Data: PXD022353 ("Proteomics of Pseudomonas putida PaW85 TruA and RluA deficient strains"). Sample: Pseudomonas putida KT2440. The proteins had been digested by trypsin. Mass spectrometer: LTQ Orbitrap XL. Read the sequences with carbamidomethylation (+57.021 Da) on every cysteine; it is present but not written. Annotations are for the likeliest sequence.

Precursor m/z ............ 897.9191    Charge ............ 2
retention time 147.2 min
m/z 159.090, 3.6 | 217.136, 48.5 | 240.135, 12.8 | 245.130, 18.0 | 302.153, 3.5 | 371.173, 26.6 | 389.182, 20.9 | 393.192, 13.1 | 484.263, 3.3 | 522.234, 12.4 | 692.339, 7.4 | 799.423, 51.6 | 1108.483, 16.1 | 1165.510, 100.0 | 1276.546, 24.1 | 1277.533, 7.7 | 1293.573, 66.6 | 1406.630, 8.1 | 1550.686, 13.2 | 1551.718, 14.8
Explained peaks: 393.192 = y3 +SMR | 522.234 = y4 +E | 692.339 = y6 +AV | 1108.483 = y10 | 1165.510 = y11 +G | 1293.573 = y12 +Q | 1550.686 = y15 +GSI | 245.130 = b2 +MI | 302.153 = b3 +G | 389.182 = b4 +S | 1276.546 = y12-NH3 | 371.173 = b4-H2O | 484.263 = b5-H2O | 217.136 = a2
Top hit: MIGSIQGGTEEAVESMR (99%)
Modifications: none
Matched intensity: 79%
Backbone bonds with an ion: 9 of 16
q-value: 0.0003
Protein match: Methyl-accepting chemotaxis transducer (PP_0317, Q88R17)
Position in protein: 430-446
Species: Pseudomonas putida
Neutral mass: 1793.824 Da
Order not shown by the fragments: M1-I2, G8-E11, A12-V13, S15-R17